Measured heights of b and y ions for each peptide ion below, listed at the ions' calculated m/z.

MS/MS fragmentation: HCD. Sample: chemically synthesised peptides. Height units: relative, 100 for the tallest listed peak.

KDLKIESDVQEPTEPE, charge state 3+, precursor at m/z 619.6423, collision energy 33
148.0604	6 [y1]
244.1292	2 [b2]
245.1132	100 [y2]
357.2133	2 [b3]
465.2505	2 [b8++]
485.3082	3 [b4]
514.7848	2 [b9++]
572.2562	2 [y5]
578.8140	3 [b10++]
598.3923	2 [b5]
643.3353	6 [b11++]
727.4349	2 [b6]
742.3856	1 [b13++]
929.4938	2 [b8]
1028.5623	4 [b9]
1156.6208	3 [b10]
1285.6635	8 [b11]

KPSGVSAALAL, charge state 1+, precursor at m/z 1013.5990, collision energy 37
203.1390	3 [y2]
226.1550	51 [b2]
313.1870	100 [b3]
370.2085	13 [b4]
469.2769	45 [b5]
556.3090	19 [b6]
627.3461	33 [b7]
698.3832	60 [b8]
811.4672	33 [b9]
882.5043	15 [b10]

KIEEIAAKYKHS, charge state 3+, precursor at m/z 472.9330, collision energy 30
106.0499	47 [y1]
242.1863	7 [b2]
243.1088	65 [y2]
331.6847	12 [y5++]
367.2032	23 [y6++]
371.2037	12 [y3]
402.7218	16 [y7++]
459.2638	26 [y8++]
500.2715	30 [b4]
523.7851	21 [y9++]
534.2671	40 [y4]
587.8452	28 [b10++]
588.3064	100 [y10++]
613.3555	28 [b5]
644.8484	91 [y11++]
656.3746	9 [b11++]
662.3621	28 [y5]
684.3926	19 [b6]
733.3992	35 [y6]
755.4298	12 [b7]
804.4363	30 [y7]
883.5247	5 [b8]
917.5203	9 [y8]
1046.5880	18 [b9]

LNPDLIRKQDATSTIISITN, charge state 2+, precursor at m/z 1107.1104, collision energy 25
228.1343	22 [b2]
234.1084	22 [y2]
547.3086	22 [y5]
666.3821	11 [b6]
777.4177	22 [b14++]
822.4832	11 [b7]
833.9598	56 [b15++]
887.5071	11 [y16++]
890.5018	100 [b16++]
934.0178	78 [b17++]
990.5599	89 [b18++]
993.5469	56 [y18++]
1041.0837	89 [b19++]
1078.6367	11 [b9]
1193.6637	33 [b10]
1666.9122	22 [b15]

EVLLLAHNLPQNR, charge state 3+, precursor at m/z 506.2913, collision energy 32
175.1190	5 [y1]
229.1183	17 [b2]
257.6403	7 [y4++]
289.1619	3 [y2]
342.2024	4 [b3]
417.2205	6 [y3]
439.7332	74 [y7++]
475.2518	40 [y8++]
514.2732	100 [y4]
531.7938	58 [y9++]
588.3358	46 [y10++]
627.3573	26 [y5]
644.8779	35 [y11++]
694.4120	2 [y12++]
741.4002	56 [y6]
878.4591	16 [y7]
949.4962	12 [y8]
1062.5803	4 [y9]

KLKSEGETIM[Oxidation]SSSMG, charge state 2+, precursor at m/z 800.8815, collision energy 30
207.0798	75 [y2]
242.1863	25 [b2]
294.1118	33 [y3]
370.2813	34 [b3]
381.1439	24 [y4]
468.1759	19 [y5]
493.7795	10 [b9++]
567.2972	34 [b10++]
586.3559	23 [b5]
610.8132	42 [b11++]
615.2113	33 [y6]
654.3292	56 [b12++]
697.8452	85 [b13++]
728.2953	13 [y7]
763.3655	51 [b14++]
772.4199	53 [b7]
873.4677	33 [b8]
986.5517	100 [b9]
1133.5870	56 [b10]
1144.4497	10 [y11]
1220.6191	20 [b11]
1307.6511	23 [b12]
1394.6832	13 [b13]

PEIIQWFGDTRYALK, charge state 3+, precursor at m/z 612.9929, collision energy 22
227.1026	27 [b2]
340.1867	18 [b3]
376.2267	27 [y6++]
628.8248	18 [y10++]
692.8541	27 [y11++]
749.3961	45 [y12++]
805.9381	100 [y13++]
870.4594	36 [y14++]

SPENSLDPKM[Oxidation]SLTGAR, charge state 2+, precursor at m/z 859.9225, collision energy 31
175.1190	6 [y1]
185.0921	6 [b2]
246.1561	1 [y2]
303.1775	4 [y3]
314.1347	8 [b3]
404.2252	5 [y4]
428.1776	11 [b4]
488.7658	11 [y9++]
515.2096	8 [b5]
604.3413	7 [y6]
628.2937	6 [b6]
646.3373	2 [y12++]
703.3588	9 [y13++]
743.3206	66 [b7]
751.3767	4 [y7]
767.8801	8 [y14++]
816.4065	9 [y15++]
879.4717	2 [y8]
976.5244	100 [y9]
1091.5514	18 [y10]
1204.6354	9 [y11]
1291.6675	6 [y12]

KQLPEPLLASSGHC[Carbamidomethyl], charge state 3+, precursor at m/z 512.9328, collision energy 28
179.0485	5 [y1]
234.1525	1 [b4++]
274.1001	2 [y5++]
298.6738	8 [b5++]
309.6187	2 [y6++]
316.1074	15 [y2]
347.2001	31 [b6++]
366.1607	4 [y7++]
370.2449	17 [b3]
373.1289	13 [y3]
403.7422	8 [b7++]
460.1609	21 [y4]
460.2842	5 [b8++]
467.2976	5 [b4]
471.2291	11 [y9++]
495.8028	2 [b9++]
547.1929	66 [y5]
584.2768	1 [y11++]
596.3402	100 [b5]
618.2300	90 [y6]
693.3930	9 [b6]
731.3141	48 [y7]
806.4771	77 [b7]
844.3982	6 [y8]
919.5612	10 [b8]
941.4509	4 [y9]

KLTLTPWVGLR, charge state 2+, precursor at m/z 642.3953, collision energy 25
175.1190	6 [y1]
242.1863	30 [b2]
343.2340	12 [b3]
345.2245	6 [y3]
414.7400	2 [y7++]
444.2929	2 [y4]
456.3181	22 [b4]
557.3657	35 [b5]
578.3478	4 [y10++]
630.3722	3 [y5]
727.4250	100 [y6]
828.4727	51 [y7]
939.5662	3 [b8]
941.5567	23 [y8]
1042.6044	86 [y9]
1109.6718	2 [b10]
1155.6885	38 [y10]